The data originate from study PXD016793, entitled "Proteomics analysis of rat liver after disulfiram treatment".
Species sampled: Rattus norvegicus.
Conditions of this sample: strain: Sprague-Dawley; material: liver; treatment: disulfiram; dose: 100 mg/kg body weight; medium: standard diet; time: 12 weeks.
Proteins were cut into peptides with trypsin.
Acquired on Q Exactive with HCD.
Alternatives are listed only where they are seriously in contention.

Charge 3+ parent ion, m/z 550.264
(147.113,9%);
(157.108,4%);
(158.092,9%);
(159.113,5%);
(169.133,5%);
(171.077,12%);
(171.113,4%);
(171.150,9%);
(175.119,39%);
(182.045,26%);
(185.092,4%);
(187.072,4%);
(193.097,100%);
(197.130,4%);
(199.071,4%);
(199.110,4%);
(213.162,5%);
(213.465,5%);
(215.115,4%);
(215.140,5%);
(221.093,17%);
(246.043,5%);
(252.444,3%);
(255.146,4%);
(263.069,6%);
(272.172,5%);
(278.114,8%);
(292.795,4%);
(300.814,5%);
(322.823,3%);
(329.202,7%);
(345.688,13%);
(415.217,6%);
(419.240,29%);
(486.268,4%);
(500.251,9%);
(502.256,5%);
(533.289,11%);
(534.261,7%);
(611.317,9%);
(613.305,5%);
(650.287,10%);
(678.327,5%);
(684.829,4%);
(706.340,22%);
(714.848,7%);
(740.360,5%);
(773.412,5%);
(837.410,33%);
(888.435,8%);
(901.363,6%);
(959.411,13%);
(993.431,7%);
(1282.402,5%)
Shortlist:
  GYGESRPPDRDFPR, 0.99
Formula: C71H105N23O23; Calculated mass: 1647.7754 Da; Explained intensity: 55%; Cleavages seen: 8 of 13; Species: Rattus norvegicus
Assigned peaks:
157.108 → y1-H2O
158.092 → y1-NH3
175.119 → y1
187.072 → internal-GE
193.097 → a2
221.093 → b2
255.146 → y2-NH3
272.172 → y2
278.114 → b3
345.688 → y5++
419.240 → y3
500.251 → y8++
534.261 → y4
613.305 → y10-NH3++
650.287 → b6
706.340 → y12-NH3++
714.848 → y12++
959.411 → b9